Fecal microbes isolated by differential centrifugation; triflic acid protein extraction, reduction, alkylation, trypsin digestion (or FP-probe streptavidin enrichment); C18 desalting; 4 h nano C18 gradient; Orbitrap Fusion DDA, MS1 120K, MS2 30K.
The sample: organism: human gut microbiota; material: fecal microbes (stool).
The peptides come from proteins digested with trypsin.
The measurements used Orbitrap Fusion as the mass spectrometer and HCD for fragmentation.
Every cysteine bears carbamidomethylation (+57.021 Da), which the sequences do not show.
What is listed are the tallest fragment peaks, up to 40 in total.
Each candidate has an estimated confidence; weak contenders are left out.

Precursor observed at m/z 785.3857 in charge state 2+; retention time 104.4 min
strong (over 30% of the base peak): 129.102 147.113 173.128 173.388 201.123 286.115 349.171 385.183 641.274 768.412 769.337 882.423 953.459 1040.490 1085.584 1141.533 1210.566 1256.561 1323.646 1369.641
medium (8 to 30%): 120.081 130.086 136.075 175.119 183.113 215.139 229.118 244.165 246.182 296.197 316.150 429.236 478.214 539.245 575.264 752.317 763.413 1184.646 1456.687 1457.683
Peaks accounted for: 129.102 (y1-18), 130.086 (y1-17), 136.075 (Y immonium), 147.113 (y1), 173.128 (a2), 183.113 (b2-18), 201.123 (b2), 229.118 (internal ID), 296.197 (b3-18), 316.150 (internal SID), 349.171 (y3), 429.236 (b4), 478.214 (y4), 641.274 (y5), 752.317 (y6-17), 769.337 (y6), 882.423 (y7), 953.459 (y8), 1040.490 (y9), 1141.533 (y10), 1256.561 (y11), 1369.641 (y12), 1456.687 (y13), 1457.683 (y13 M+1)
Top candidate: ISIDTSAIQYESDK (0.99)
PTMs: none
Share of listed intensity explained: 69%
Bond coverage: 12 of 13